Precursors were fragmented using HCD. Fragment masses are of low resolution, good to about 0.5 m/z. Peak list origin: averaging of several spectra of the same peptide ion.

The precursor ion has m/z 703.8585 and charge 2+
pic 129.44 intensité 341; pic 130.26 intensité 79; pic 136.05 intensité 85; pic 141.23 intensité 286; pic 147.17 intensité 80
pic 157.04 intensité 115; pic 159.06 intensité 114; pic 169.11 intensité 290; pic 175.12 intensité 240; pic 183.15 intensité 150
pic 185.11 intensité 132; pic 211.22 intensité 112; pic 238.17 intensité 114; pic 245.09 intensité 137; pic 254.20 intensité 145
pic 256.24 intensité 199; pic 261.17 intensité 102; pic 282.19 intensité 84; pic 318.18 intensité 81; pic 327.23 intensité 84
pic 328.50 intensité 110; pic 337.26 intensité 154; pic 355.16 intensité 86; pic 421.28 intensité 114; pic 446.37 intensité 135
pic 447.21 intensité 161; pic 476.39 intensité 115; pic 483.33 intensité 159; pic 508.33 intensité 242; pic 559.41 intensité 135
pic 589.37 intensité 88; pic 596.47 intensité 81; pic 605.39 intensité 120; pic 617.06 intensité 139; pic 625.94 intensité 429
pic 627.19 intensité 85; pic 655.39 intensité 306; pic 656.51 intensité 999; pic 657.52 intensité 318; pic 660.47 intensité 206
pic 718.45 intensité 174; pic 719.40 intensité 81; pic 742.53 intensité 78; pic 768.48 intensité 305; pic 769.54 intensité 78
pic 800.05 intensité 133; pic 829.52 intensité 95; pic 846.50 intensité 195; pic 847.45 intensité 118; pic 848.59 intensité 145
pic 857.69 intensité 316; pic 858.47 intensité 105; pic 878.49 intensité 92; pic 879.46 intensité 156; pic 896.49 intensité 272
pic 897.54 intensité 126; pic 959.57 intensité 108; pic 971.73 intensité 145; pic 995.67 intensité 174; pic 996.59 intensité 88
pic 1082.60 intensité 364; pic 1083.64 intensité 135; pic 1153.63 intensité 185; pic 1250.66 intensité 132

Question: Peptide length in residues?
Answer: Number of residues: 13.

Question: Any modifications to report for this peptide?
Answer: Yes, record carbamidomethylation on C11.

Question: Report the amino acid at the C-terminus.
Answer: Residue: lysine (K).

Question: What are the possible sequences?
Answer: GVPASVQIFSC[Carbamidomethyl]NK
Reliability: secure

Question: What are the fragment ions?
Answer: 625.94 y11²⁺, 1082.60 y9, 655.39 y5, 768.48 y6, 896.49 y7, 508.33 y4, 1153.63 y10, 995.67 y8, 879.46 y7-NH3, 254.20 b3, 1083.64 y9 M+1, 1250.66 y11, 897.54 y7 M+1, 157.04 b2, 421.28 y3, 261.17 y2, 878.49 y7-H2O, 996.59 y8 M+1, 147.17 y1, 769.54 y6 M+1